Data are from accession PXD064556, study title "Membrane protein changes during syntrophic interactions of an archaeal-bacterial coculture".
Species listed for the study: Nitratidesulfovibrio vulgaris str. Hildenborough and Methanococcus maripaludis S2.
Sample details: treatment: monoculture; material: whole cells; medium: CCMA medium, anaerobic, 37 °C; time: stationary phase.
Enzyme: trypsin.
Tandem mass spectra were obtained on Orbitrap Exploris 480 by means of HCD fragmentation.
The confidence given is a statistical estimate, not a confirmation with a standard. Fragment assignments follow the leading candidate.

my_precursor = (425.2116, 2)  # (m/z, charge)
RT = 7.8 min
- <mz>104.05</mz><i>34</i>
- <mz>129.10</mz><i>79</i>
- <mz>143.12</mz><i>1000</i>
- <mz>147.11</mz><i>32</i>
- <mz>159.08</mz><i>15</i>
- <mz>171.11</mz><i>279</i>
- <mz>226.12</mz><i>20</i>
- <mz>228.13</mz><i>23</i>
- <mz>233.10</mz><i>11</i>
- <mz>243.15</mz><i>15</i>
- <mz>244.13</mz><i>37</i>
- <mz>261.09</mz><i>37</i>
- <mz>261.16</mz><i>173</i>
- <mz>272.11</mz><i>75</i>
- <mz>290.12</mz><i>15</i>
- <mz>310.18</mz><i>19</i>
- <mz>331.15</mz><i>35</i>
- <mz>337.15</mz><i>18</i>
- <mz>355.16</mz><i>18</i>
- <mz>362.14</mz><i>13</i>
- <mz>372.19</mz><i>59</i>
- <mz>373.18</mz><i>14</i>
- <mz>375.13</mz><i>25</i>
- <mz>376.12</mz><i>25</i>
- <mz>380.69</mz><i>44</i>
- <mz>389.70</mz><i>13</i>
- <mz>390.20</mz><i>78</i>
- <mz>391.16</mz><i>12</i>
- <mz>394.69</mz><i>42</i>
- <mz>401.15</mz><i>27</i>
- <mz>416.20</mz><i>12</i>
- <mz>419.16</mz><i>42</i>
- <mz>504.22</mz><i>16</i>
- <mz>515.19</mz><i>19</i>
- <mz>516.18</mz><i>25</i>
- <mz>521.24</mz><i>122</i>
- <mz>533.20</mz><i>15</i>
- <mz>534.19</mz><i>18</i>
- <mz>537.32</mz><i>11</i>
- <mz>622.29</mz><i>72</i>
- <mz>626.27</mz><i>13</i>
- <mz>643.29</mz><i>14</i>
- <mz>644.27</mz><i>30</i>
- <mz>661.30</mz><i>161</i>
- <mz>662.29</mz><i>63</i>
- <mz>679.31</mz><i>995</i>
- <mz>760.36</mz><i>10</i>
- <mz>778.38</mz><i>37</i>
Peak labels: y(1) +K at 147.11, y(2) +N at 261.16, y(3) +E at 390.20, y(4) +M at 521.24, y(5) +T at 622.29, y(6) +G at 679.31, y(7) +V at 778.38, y(7)^2 at 389.70, b(2) +AV at 171.11, b(3) +G at 228.13, y(1)-H2O at 129.10, y(2)-H2O at 243.15, y(2)-NH3 at 244.13, y(3)-H2O at 372.19, y(3)-NH3 at 373.18, y(4)-NH3 at 504.22, y(6)-H2O at 661.30, y(6)-H2O^2 at 331.15, y(7)-H2O at 760.36, y(7)-H2O^2 at 380.69, a(2) at 143.12, precursor-H2O^2 at 416.20, internal-GT at 159.08, internal-TM at 233.10, internal-ME at 261.09, internal-GTM-H2O at 272.11, internal-GTM at 290.12, internal-TME at 362.14, internal-MEN at 375.13, internal-GTME at 419.16, imm M at 104.05
Best match: AVGTMENK (0.99)
Modified residues: none; Theoretical neutral mass: 848.4062 Da; Mass error: +2.9 ppm; Share of listed intensity explained: 90%; Cleavages seen: 7 of 7; From protein: CBS domain-containing protein (MMP1016, Q6LYH5); Neutral mass: 848.409 Da; Stretches of unproven order: none